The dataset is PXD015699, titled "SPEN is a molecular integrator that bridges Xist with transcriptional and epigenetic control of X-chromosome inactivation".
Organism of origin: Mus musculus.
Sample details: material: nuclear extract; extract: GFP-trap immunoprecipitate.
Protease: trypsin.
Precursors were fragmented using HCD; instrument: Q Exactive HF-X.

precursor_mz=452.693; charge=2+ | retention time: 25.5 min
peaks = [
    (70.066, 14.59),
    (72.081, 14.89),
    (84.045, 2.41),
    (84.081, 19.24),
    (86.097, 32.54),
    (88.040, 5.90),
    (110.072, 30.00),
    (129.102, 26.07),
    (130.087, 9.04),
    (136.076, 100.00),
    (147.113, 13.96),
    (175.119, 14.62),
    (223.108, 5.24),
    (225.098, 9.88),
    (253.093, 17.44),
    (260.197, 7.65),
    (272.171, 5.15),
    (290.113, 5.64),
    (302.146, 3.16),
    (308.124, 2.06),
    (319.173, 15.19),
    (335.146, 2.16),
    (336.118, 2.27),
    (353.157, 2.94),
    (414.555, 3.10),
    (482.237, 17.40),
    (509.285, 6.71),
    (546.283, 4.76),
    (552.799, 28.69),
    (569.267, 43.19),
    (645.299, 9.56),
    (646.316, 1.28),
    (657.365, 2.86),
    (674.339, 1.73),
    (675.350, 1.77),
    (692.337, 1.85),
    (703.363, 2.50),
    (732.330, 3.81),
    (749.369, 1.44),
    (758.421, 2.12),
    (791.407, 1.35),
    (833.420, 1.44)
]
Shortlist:
- DGYSYGSR - 0.99
Elemental formula: C38H53N11O15
Bond coverage: 5 of 7
From protein: Serine/arginine-rich splicing factor 6 (Srsf6, Q3TWW8)
Residues: 78-85
Taxon: Mus musculus
Measured neutral mass: 903.371 Da
Residues the ladder does not order: D1-G2, G6-S7
Labelled peaks: a1 88.04, imm. Y 136.08, y1 175.12, y3-NH3 302.15, a3 308.12, y3 319.17, b3 336.12, y4 482.24, y5 569.27, y6 732.33